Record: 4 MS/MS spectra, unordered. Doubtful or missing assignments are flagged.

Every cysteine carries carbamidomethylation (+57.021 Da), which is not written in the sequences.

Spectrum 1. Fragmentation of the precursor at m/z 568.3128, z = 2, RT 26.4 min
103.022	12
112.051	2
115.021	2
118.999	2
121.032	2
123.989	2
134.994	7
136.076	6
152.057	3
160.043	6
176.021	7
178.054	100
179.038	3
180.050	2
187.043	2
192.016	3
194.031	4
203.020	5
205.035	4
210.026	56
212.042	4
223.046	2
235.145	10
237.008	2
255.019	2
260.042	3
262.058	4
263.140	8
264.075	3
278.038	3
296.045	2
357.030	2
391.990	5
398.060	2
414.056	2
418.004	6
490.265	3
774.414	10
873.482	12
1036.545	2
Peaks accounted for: y10 (873.482) | a2 (235.145) | y9 (774.414) | b2 (263.140) | Y immonium (136.076) | y6 (490.265) | y11 (1036.545)
Candidate peptides:
1. VYVGNLGTGAGK [90%]
Elemental formula: C50H82N14O16
Mass error: +6.8 ppm
Intensity explained: 16%

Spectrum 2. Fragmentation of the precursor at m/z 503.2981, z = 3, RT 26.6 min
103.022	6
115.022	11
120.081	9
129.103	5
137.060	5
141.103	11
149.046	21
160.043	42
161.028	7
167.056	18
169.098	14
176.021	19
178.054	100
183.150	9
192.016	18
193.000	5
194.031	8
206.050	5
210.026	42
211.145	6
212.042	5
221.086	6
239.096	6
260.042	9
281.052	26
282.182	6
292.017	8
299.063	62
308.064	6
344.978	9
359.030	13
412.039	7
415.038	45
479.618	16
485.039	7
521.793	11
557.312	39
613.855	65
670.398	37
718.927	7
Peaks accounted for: y11(2+) (613.855) | y10(2+) (557.312) | y12(2+) (670.398) | y13(3+) (479.618) | b2 (169.098) | y9(2+) (521.793) | a2 (141.103) | y13(2+) (718.927) | b3 (282.182)
Candidate peptides:
1. APIIAVTRNPQTAR [90%]
Elemental formula: C65H114N22O19
Mass error: +6.2 ppm
Intensity explained: 27%

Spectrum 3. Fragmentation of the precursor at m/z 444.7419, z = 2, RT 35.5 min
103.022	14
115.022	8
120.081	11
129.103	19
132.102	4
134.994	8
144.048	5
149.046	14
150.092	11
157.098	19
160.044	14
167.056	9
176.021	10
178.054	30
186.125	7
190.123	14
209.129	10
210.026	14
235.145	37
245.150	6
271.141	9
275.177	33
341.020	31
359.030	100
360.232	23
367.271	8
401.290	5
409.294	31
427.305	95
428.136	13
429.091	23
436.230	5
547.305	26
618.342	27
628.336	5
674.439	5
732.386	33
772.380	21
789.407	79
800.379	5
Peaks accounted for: y8 (789.407) | y7 (732.386) | y5 (618.342) | y4 (547.305) | y8-NH3 (772.380) | b2 (157.098) | a2 (129.103) | b4 (271.141) | a3 (186.125) | p-NH3(2+) (436.230)
Candidate peptides:
1. VGGGARSER [95%]
Elemental formula: C34H61N15O13
Mass error: +13.4 ppm
Intensity explained: 29%

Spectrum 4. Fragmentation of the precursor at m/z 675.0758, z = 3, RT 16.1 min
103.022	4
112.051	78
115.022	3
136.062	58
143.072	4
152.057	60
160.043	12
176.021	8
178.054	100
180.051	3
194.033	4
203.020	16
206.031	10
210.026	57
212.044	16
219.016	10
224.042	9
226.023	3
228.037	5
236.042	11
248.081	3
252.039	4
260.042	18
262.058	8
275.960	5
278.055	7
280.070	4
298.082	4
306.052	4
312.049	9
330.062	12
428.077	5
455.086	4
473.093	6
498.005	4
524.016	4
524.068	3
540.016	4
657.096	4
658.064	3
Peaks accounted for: no ion series assigned
Candidate peptides: none found

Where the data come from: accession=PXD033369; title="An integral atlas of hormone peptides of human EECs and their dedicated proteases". The specimen is from Homo sapiens. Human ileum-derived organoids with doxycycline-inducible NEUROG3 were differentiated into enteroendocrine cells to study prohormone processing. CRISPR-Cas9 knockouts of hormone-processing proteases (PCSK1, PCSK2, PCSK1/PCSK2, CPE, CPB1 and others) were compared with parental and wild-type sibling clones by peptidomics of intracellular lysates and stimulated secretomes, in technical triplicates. The peptides come from proteins digested with trypsin. MS/MS acquired on Orbitrap Exploris 480.